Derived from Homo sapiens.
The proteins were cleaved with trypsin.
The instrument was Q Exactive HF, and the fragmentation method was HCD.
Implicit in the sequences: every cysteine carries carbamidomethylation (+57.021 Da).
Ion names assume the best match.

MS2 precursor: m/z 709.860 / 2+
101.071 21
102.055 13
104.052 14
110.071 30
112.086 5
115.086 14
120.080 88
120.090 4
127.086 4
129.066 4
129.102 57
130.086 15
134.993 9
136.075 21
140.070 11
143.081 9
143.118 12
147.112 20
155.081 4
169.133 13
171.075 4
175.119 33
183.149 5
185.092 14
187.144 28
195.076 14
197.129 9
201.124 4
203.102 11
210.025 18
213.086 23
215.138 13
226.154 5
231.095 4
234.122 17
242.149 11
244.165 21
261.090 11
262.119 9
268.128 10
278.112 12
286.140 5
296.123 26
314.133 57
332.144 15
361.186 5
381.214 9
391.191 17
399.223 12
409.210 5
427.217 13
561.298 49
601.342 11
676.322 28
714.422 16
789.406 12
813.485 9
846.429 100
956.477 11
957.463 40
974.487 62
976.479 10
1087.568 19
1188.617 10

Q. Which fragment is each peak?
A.
175.119: y1 +R
391.191: y3 +SE
561.298: y5 +GL
676.322: y6 +D
789.406: y7 +L
846.429: y8 +G
974.487: y9 +Q
1087.568: y10 +I
1188.617: y11 +T
231.095: b2 +ET
332.144: b3 +T
956.477: y9-H2O
957.463: y9-NH3
213.086: b2-H2O
314.133: b3-H2O
427.217: b4-H2O
102.055: a1
203.102: a2
187.144: int TI-CO
197.129: int TI-H2O
201.124: int LS
215.138: int TI
242.149: int IQ
286.140: int GLD
399.223: int LDGL
101.071: immonium Q
112.086: immonium R-NH3

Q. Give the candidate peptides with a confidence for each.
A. ETTIQGLDGLSER, probability 99%

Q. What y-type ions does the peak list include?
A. y1, y3, y5, y6, y7, y8, y9, y10 and y11.